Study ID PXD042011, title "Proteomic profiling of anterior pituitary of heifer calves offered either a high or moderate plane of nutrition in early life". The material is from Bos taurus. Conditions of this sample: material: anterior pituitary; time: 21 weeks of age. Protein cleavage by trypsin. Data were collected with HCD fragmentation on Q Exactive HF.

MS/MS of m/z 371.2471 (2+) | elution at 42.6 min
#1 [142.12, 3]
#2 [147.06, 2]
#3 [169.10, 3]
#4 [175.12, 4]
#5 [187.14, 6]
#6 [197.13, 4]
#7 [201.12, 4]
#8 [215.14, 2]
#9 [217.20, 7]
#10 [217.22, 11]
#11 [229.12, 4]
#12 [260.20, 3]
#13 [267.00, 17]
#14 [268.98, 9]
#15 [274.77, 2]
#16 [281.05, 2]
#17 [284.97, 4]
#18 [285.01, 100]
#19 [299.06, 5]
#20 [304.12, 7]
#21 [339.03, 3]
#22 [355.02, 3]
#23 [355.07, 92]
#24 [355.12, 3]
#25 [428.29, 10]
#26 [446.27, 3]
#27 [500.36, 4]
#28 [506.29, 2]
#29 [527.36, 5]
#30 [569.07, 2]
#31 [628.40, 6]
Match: LTVPALK - fairly confident
Chemical formula: C35H64N8O9
Backbone bonds with an ion: 4 of 6
Protein's organism: Bos taurus
Observed mass: 740.480 Da
Residues whose order the peaks leave open: P4-A5, L6-K7
Fragment annotation:
428.29,y4
628.40,y6
187.14,a2
527.36,y5
197.13,b2-H2O
260.20,y2
215.14,b2